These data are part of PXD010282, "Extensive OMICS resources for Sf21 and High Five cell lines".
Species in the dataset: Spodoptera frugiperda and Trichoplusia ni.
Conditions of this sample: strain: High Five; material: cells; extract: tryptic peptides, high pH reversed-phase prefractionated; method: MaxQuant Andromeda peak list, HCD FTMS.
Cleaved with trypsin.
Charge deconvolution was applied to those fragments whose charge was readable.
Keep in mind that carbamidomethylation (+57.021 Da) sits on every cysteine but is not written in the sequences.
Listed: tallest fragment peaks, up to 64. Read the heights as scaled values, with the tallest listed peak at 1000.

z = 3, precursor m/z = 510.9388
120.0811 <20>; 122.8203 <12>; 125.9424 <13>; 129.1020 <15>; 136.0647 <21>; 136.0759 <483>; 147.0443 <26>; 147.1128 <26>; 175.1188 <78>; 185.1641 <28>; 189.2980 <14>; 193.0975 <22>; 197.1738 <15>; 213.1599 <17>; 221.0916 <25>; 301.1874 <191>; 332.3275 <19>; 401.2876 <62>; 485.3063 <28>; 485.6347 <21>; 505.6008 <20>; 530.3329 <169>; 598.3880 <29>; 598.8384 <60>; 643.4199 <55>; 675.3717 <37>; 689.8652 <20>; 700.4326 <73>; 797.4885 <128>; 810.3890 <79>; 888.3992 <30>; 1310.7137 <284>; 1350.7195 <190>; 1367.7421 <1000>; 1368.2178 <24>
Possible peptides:
1) YGNNREPGLELLR (firm, 99%)
Chemical formula: C66H107N21O21
Error: -0.3 ppm
Share of listed intensity explained: 81%
From protein: Tubulin polyglutamylase TTLL4-like isoform X1 (LOC113499469, A0A7E5W516)
Residues: 1005-1017
Organism: Trichoplusia ni
What each peak is: [(1367.74, "y12"), (136.08, "immonium Y"), (1310.71, "y11"), (1350.72, "y12-NH3"), (530.33, "y4"), (797.49, "y7"), (175.12, "y1"), (700.43, "y6"), (401.29, "y3"), (598.84, "y10++"), (643.42, "y5"), (675.37, "y12-H2O++"), (888.40, "b8"), (221.09, "b2"), (193.10, "a2")]